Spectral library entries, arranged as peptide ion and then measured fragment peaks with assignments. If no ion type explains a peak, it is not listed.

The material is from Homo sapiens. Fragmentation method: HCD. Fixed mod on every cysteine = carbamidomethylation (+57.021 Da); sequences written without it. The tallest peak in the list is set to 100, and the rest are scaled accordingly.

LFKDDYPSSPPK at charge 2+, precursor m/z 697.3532
101.108 3 imm. K
120.081 29 imm. F
129.102 100 y1-H2O
130.087 15 y1-NH3
136.076 20 imm. Y
147.113 13 y1
157.097 3 int. PS-CO
185.092 8 int. PS
216.136 2 int. KD-CO
226.154 5 y2-H2O
233.165 28 a2
244.130 4 int. KD
244.166 18 y2
261.159 4 b2
276.170 10 int. FK
341.218 55 y3
428.250 3 y4
504.275 2 b4
558.766 4 y10-NH3^2
567.277 28 y10^2
612.335 25 y6
619.313 2 b5
640.811 13 y11^2
688.342 3 p-H2O^2
688.842 3 p-NH3^2
775.405 21 y7
782.361 5 b6
890.421 9 y8
1005.452 38 y9
1053.479 3 b9
1133.550 25 y10
Reliability: near certain

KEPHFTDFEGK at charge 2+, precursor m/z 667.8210
101.108 7 a1
102.055 4 imm. E
110.071 36 imm. H
120.081 12 imm. F
129.102 100 y1-H2O
130.086 13 y1-NH3
147.113 37 y1
186.124 12 y2-H2O
187.107 4 y2-NH3
204.134 43 y2
235.119 33 int. PH
240.134 38 b2-H2O
258.144 12 b2
480.247 14 y4
490.726 29 y8^2
492.253 4 b4
530.245 6 y9-H2O^2
530.745 8 y9-NH3^2
539.253 75 y9^2
594.766 12 b10^2
598.257 10 int. PHFTD
696.319 20 y6
843.385 35 y7
855.393 5 b7
980.442 14 y8
1059.483 4 y9-H2O
1077.497 52 y9
1131.505 12 b9
1206.541 9 y10
Reliability: near certain

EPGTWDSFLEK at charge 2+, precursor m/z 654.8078
102.055 16 a1
120.081 56 imm. F
129.103 23 y1-H2O
130.086 16 y1-NH3
131.082 77 int. GT-CO
141.066 10 int. GT-H2O
147.113 36 y1
159.077 21 int. GT
159.092 35 imm. W
199.108 9 a2
209.092 56 b2-H2O
243.135 5 int. LE
258.145 23 y2-H2O
276.155 24 y2
332.124 7 int. DSF-H2O
350.132 14 int. DSF
367.161 56 b4-H2O
389.239 21 y3
454.216 8 y7-NH3^2
463.219 7 int. DSFL
532.758 6 y9-H2O^2
536.307 12 y4
553.237 9 b5-H2O
581.287 3 y10-H2O^2
590.289 15 y10^2
623.339 40 y5
720.354 5 y6-H2O
738.367 100 y6
907.419 5 y7-NH3
924.448 72 y7
1025.492 6 y8
1082.509 26 y9
Reliability: near certain